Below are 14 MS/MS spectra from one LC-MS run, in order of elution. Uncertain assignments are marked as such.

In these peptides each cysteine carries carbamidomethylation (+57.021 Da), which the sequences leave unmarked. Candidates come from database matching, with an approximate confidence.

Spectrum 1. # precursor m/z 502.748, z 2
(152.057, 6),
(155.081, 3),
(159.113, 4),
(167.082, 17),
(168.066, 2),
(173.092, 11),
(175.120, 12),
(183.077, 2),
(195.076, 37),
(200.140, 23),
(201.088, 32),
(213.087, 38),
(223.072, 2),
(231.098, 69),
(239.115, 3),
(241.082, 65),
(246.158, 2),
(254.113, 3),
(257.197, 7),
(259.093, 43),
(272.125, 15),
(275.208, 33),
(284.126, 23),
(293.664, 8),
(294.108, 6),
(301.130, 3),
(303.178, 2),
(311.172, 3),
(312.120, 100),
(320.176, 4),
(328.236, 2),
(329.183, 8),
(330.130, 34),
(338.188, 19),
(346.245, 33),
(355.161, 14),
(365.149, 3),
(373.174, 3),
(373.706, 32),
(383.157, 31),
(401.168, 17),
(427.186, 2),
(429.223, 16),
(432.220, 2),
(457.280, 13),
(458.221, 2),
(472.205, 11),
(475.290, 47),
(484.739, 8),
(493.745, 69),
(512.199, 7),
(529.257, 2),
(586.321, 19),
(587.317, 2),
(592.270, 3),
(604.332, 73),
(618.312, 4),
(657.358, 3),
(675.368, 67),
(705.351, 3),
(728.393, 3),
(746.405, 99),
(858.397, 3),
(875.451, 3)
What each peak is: -
Suggested sequence: no peptide assigned
Measured neutral mass: 1003.481 Da

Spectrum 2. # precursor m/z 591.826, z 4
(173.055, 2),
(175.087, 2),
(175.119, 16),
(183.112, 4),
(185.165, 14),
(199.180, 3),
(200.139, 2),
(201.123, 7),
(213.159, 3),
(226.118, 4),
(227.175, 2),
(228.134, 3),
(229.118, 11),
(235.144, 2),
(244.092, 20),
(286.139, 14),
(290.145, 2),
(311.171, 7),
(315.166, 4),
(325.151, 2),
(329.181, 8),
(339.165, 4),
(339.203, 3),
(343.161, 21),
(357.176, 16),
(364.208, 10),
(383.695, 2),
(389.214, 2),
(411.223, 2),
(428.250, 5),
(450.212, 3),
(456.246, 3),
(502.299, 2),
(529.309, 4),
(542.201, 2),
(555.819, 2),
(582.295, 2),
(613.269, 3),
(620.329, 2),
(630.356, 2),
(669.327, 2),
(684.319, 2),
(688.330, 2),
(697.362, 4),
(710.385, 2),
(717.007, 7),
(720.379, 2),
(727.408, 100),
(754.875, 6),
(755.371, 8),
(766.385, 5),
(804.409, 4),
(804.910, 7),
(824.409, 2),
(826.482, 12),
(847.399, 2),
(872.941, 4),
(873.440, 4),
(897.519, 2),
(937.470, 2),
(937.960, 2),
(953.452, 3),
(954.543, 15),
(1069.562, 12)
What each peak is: -
Suggested sequence: none found
Measured neutral mass: 2363.275 Da

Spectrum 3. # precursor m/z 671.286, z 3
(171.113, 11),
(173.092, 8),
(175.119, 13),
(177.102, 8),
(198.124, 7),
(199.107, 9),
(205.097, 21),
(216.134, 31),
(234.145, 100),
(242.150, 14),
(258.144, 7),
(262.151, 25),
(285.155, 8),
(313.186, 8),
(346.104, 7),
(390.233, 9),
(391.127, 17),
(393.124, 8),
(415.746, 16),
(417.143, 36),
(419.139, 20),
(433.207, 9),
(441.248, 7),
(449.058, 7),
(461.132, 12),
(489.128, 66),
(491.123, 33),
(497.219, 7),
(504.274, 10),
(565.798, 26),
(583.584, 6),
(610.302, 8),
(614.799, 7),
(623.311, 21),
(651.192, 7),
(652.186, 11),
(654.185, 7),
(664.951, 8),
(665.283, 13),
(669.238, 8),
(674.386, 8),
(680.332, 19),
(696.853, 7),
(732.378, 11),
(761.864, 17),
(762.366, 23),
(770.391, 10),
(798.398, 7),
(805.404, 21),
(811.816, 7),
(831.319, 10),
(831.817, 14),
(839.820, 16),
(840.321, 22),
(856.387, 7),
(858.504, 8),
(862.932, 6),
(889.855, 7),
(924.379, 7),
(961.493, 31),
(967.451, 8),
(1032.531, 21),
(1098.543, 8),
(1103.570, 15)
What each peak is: -
Suggested sequence: unknown
Measured neutral mass: 2010.836 Da

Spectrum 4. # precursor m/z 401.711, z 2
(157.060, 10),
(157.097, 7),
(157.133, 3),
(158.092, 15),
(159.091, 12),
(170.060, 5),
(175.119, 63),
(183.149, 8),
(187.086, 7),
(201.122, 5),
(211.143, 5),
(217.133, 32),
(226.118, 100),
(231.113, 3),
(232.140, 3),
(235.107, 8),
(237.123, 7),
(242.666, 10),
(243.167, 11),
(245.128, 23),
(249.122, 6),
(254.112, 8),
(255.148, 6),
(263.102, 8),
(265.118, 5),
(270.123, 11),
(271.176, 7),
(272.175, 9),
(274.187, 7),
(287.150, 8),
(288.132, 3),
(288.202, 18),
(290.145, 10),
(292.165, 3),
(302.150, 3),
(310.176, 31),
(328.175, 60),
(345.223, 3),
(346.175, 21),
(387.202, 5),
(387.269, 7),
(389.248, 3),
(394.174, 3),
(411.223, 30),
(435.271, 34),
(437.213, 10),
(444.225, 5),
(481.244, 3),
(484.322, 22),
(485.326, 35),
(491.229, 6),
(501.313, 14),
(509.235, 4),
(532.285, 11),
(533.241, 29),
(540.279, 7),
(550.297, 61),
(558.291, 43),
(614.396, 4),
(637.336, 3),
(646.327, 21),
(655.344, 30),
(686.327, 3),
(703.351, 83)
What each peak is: y1-NH3 (158.09), y1 (175.12), y2 (232.14), y3 (345.22), y6 (646.33)
Suggested sequence: REDGIGR
Match confidence: 0.50
Not ruled out: nothing close
Measured neutral mass: 801.407 Da

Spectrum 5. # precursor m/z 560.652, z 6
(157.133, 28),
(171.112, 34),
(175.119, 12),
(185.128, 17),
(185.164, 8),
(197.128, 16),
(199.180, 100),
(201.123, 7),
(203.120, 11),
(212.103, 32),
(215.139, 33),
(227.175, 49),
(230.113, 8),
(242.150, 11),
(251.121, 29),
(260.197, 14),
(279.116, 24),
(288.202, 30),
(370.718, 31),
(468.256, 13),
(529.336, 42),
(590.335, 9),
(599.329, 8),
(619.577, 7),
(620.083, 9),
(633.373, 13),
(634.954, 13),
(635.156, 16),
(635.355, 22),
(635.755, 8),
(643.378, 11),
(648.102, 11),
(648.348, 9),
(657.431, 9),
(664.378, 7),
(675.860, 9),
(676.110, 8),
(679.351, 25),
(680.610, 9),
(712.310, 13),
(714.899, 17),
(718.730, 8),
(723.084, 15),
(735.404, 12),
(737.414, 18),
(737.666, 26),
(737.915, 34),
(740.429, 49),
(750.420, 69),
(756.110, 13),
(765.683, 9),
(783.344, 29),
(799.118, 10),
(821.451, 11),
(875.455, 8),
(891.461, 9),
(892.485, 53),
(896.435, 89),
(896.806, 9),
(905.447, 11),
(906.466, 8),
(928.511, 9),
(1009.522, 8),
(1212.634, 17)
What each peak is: -
Suggested sequence: no reliable match
Measured neutral mass: 3357.868 Da

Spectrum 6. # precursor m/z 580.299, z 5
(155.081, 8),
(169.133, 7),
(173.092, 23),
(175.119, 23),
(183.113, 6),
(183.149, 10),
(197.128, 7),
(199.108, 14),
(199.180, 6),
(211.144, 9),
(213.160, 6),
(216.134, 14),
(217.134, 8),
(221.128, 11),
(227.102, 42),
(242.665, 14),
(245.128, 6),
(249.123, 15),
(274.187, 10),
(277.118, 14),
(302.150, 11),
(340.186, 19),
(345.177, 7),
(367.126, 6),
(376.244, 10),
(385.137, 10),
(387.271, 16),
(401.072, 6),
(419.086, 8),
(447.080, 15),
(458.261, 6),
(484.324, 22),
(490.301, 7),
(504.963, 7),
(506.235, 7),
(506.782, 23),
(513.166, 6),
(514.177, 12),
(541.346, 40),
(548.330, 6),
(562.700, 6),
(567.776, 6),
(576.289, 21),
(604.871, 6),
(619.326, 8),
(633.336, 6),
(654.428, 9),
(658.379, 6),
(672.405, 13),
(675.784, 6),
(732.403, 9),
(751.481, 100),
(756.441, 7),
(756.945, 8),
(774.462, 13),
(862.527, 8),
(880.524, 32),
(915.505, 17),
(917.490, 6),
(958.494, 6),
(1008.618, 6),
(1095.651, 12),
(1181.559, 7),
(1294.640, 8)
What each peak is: -
Suggested sequence: no confident match
Measured neutral mass: 2896.459 Da

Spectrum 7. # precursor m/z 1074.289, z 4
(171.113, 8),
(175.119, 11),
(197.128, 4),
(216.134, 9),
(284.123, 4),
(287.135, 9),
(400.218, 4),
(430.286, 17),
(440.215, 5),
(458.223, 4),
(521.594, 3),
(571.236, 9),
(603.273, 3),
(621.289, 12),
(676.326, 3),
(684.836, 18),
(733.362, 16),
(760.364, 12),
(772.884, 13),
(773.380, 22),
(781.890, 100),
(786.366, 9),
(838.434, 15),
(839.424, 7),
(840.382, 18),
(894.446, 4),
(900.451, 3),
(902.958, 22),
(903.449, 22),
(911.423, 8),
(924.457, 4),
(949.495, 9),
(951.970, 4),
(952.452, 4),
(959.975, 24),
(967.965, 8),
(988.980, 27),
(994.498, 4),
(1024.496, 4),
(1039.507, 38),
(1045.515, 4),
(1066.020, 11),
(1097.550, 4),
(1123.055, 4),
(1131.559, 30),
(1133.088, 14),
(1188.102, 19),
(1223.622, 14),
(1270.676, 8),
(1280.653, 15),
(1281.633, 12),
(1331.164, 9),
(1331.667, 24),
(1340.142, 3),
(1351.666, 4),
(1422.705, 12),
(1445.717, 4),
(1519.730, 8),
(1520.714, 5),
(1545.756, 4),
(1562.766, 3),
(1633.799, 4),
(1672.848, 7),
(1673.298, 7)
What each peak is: -
Suggested sequence: none found
Measured neutral mass: 4293.127 Da

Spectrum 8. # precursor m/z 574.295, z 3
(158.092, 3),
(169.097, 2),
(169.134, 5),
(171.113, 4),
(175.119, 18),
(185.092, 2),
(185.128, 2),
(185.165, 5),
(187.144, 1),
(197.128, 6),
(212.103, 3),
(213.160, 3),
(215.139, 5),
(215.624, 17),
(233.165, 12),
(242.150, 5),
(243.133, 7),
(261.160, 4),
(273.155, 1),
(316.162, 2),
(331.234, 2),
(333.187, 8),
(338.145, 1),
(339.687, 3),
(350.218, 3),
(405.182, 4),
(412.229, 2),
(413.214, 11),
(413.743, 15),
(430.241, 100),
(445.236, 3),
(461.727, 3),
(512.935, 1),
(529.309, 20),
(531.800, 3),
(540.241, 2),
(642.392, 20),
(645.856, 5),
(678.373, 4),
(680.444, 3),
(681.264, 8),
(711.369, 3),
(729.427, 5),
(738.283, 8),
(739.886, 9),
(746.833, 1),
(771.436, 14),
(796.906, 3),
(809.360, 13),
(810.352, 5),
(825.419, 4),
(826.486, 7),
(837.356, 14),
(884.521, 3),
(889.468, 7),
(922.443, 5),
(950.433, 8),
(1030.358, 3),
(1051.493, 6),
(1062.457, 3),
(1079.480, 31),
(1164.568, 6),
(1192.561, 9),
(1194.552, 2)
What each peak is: -
Suggested sequence: not identified
Measured neutral mass: 1719.863 Da

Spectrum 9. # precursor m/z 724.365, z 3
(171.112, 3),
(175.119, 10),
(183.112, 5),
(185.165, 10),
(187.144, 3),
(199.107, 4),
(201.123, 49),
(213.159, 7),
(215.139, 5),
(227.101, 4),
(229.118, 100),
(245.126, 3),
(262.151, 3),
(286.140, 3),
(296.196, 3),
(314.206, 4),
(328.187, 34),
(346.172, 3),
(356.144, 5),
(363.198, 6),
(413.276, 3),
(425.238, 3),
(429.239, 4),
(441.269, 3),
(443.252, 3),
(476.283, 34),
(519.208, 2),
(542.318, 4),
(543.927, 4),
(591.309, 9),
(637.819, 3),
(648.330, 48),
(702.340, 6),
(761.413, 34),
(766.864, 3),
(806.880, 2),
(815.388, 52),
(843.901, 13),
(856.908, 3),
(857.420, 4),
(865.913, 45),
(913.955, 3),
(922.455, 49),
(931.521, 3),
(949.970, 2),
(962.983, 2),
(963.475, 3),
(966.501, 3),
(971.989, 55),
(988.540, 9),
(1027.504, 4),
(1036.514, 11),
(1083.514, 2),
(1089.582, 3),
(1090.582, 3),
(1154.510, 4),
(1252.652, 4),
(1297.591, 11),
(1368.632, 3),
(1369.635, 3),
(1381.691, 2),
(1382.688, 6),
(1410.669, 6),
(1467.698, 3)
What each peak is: -
Suggested sequence: none found
Measured neutral mass: 2170.073 Da

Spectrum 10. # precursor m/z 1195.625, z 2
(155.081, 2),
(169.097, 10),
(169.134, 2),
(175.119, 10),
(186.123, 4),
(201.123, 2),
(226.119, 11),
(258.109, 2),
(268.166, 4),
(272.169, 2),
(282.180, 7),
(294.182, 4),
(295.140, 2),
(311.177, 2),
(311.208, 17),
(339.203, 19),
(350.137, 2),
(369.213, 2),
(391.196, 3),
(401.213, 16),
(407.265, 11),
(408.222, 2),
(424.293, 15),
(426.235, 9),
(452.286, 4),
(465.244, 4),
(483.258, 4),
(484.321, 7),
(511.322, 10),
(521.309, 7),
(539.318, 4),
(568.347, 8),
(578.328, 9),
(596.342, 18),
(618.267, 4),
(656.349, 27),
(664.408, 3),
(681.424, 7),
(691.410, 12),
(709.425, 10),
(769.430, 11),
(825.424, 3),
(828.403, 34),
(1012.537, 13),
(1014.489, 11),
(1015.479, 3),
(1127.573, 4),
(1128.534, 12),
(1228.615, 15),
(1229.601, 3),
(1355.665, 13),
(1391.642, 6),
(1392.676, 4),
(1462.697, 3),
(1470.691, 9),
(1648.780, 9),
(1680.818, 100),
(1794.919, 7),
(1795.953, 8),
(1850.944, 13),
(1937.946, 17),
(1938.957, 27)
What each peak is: -
Suggested sequence: unknown
Measured neutral mass: 2389.235 Da

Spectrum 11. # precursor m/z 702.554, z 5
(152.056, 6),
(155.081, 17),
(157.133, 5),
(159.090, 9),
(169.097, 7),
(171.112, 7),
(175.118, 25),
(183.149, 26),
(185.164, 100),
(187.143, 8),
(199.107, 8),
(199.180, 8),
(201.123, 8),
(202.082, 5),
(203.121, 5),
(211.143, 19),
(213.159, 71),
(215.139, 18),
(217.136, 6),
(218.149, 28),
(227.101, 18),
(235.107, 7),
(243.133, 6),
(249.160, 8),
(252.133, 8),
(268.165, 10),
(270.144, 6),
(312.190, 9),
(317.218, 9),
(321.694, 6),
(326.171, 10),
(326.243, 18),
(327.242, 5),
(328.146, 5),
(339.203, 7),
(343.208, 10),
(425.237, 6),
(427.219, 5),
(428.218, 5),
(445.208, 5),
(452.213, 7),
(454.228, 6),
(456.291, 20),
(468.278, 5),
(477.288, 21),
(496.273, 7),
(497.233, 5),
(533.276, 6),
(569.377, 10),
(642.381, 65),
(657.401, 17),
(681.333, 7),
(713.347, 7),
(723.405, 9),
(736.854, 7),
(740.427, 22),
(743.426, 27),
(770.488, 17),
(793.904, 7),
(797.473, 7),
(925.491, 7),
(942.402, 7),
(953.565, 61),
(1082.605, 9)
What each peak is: -
Suggested sequence: none found
Measured neutral mass: 3507.734 Da

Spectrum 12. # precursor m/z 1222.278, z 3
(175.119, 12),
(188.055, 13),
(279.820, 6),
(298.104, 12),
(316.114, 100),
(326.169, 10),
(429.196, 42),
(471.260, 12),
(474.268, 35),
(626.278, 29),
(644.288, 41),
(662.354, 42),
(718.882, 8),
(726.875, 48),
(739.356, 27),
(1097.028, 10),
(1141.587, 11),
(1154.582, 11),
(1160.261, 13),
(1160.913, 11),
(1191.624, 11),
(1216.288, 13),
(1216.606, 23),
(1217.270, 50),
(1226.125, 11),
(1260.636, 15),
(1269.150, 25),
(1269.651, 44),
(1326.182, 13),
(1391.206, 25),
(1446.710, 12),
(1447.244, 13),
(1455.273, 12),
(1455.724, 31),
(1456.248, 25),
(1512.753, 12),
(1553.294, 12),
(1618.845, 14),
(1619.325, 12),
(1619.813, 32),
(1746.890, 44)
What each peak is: -
Suggested sequence: no confident match
Measured neutral mass: 3663.812 Da

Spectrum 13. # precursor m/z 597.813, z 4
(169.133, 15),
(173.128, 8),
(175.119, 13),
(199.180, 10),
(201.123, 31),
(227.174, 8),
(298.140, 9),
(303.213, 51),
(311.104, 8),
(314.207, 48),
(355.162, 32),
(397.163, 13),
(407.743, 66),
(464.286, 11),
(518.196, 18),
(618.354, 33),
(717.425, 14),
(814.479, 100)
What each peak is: -
Suggested sequence: no confident match
Measured neutral mass: 2387.223 Da

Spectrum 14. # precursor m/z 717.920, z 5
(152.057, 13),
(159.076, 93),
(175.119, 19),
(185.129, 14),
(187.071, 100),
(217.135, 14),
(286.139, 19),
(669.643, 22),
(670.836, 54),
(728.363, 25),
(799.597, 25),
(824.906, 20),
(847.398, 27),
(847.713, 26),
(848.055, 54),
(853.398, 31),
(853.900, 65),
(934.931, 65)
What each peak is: -
Suggested sequence: unknown
Measured neutral mass: 3584.564 Da

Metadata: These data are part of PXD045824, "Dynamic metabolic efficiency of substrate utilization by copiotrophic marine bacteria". The study covers Alteromonas macleodii and Ruegeria pomeroyi DSS-3. Sample conditions: strain: DSS-3; material: cells; medium: acetate. The proteins underwent trypsin digestion. Measurements were performed with Orbitrap Fusion as the instrument.